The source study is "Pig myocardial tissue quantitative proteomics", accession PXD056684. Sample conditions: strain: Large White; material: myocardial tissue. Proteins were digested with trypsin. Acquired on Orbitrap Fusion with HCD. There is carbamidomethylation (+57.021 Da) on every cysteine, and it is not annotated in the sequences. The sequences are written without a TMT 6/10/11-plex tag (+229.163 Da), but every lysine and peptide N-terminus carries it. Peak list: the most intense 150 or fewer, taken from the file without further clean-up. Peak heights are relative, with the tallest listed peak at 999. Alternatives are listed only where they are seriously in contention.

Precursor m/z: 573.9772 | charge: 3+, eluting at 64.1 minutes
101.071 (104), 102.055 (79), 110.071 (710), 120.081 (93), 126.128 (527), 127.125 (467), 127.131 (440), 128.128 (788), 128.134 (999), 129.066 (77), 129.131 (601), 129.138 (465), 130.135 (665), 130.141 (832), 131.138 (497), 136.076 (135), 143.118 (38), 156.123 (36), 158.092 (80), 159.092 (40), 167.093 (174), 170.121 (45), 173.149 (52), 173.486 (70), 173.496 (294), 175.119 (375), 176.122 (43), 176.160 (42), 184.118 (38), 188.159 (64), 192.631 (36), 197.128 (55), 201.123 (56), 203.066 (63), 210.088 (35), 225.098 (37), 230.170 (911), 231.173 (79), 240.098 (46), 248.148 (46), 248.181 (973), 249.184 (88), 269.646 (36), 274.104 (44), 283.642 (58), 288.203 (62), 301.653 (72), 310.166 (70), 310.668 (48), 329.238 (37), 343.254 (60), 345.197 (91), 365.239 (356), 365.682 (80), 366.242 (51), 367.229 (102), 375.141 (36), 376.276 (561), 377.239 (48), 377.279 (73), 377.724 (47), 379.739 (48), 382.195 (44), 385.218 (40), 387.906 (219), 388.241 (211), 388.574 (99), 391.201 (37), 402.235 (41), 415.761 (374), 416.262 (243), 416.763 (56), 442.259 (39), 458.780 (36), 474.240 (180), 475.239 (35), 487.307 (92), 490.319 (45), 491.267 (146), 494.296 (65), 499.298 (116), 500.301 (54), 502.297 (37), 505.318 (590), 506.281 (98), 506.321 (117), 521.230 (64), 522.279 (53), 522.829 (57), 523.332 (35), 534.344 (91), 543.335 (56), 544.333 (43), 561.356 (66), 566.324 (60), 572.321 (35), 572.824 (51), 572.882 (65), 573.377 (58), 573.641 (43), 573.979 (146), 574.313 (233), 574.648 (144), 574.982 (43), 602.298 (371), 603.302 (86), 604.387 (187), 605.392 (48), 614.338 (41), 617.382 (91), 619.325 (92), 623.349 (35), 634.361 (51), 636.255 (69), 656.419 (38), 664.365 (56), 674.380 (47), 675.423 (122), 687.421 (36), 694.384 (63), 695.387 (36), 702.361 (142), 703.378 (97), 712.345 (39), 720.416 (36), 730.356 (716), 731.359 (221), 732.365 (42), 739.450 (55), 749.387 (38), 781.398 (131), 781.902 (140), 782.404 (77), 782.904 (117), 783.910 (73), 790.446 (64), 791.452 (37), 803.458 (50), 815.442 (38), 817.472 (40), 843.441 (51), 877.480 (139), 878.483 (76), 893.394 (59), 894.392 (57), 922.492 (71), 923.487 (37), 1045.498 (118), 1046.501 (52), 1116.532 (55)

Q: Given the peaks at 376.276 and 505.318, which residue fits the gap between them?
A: The two peaks differ by 129.042; this matches glutamate (E), residue mass 129.043.

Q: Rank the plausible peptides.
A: DEQQISDAVEK (99%)

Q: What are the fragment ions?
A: 101.071 is imm(Q) | 102.055 is imm(E) | 126.128 is tag reporter | 127.125 is tag reporter | 127.131 is tag reporter | 128.128 is tag reporter | 128.134 is tag reporter | 129.131 is tag reporter | 129.138 is tag reporter | 130.135 is tag reporter | 130.141 is tag reporter | 131.138 is tag reporter | 230.170 is intact tag | 231.173 is intact tag M+1 | 274.104 is SDA internal | 345.197 is b1 | 376.276 is y1 | 377.279 is y1 M+1 | 474.240 is b2 | 475.239 is b2 M+1 | 487.307 is y2-H2O | 505.318 is y2 | 506.321 is y2 M+1 | 573.979 is precursor(3+) | 574.313 is precursor(3+) M+1 | 574.648 is precursor(3+) M+2 | 574.982 is precursor(3+) M+3 | 602.298 is b3 | 603.302 is b3 M+1 | 604.387 is y3 | 605.392 is y3 M+1 | 675.423 is y4 | 702.361 is a4 | 712.345 is b4-H2O | 730.356 is b4 | 731.359 is b4 M+1 | 732.365 is b4 M+2 | 790.446 is y5 | 791.452 is y5 M+1 | 815.442 is a5 | 843.441 is b5 | 877.480 is y6 | 878.483 is y6 M+1 | 1045.498 is b7 | 1046.501 is b7 M+1 | 1116.532 is b8

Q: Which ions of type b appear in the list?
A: b1, b2, b3, b4, b5, b7 and b8.